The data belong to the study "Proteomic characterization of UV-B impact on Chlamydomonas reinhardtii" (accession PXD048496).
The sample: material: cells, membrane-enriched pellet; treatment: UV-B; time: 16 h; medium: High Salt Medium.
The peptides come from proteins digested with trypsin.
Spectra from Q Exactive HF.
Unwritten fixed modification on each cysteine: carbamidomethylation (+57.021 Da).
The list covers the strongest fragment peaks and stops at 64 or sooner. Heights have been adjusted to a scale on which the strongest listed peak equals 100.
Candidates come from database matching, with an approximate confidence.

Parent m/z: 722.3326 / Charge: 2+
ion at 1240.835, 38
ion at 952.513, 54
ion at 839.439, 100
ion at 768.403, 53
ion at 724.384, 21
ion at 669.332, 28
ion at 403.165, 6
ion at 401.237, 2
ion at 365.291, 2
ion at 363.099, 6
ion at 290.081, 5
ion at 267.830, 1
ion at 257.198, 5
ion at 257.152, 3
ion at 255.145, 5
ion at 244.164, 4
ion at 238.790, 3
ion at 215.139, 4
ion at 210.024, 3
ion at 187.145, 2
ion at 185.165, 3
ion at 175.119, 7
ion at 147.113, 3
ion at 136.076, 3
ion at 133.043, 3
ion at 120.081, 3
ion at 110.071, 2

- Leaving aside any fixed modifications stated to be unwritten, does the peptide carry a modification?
  No, none.

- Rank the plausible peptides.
  SDCELAVSFYPR, probability 0.99

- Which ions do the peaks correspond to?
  {"imm(F)": 120.081, "imm(C(cam))": 133.043, "imm(Y)": 136.076, "y1": 175.119, "y2-NH3": 255.145, "int CE": 290.081, "b3": 363.099, "int CEL": 403.165, "y5": 669.332, "y6": 768.403, "y7": 839.439, "y8": 952.513}

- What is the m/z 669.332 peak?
  Ion: y5. m/z: 669.332. Corresponds to the last 5 residues (SFYPR), charge 1+.